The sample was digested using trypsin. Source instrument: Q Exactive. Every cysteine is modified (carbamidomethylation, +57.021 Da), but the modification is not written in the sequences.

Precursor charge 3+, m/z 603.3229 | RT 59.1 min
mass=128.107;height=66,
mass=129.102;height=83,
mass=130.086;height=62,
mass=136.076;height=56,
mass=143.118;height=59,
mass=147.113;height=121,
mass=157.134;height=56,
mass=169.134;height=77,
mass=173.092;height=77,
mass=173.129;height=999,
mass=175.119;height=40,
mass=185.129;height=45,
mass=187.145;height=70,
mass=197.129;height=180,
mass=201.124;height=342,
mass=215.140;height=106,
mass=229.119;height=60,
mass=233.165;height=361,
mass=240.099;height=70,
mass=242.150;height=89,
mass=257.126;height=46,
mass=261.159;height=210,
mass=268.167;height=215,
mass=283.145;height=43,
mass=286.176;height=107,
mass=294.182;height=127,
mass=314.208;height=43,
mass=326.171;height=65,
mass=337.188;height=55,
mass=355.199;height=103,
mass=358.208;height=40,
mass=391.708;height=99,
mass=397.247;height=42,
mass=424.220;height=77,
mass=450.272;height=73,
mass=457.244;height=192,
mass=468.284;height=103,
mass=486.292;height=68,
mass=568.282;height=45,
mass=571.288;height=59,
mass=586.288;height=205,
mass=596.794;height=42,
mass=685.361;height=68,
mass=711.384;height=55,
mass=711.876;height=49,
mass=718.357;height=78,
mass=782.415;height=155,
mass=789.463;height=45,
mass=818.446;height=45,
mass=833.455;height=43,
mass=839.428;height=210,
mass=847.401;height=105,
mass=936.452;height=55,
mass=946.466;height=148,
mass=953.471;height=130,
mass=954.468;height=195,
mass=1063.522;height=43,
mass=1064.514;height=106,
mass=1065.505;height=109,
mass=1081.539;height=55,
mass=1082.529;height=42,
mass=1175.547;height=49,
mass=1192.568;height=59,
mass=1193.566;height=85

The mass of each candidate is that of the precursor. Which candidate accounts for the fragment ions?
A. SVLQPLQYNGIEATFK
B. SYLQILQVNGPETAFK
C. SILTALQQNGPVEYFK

C - SILTALQQNGPVEYFK.

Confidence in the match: 0.99
Interpreted peaks:
mz,ion
129.102,y1-H2O
130.086,y1-NH3
136.076,Y immonium
147.113,y1
157.134,int(AL-CO)
169.134,int(PV-CO)
173.092,int(TA)
173.129,a2
185.129,int(AL)
187.145,int(LT-CO)
197.129,int(PV)
201.124,b2
215.140,int(LT)
229.119,int(VE)
242.150,int(LQ)
257.126,int(QQ)
268.167,int(LTA-H2O)
286.176,int(LTA)
294.182,y2
314.208,b3
326.171,int(PVE)
391.708,y6²⁺
397.247,b4-H2O
457.244,y3
468.284,b5-H2O
486.292,b5
568.282,y4-H2O
586.288,y4
685.361,y5
782.415,y6
839.428,y7
936.452,y8-NH3
953.471,y8
1063.522,y9-H2O
1064.514,y9-NH3
1081.539,y9
1192.568,y10-NH3
1193.566,y10-NH3 13C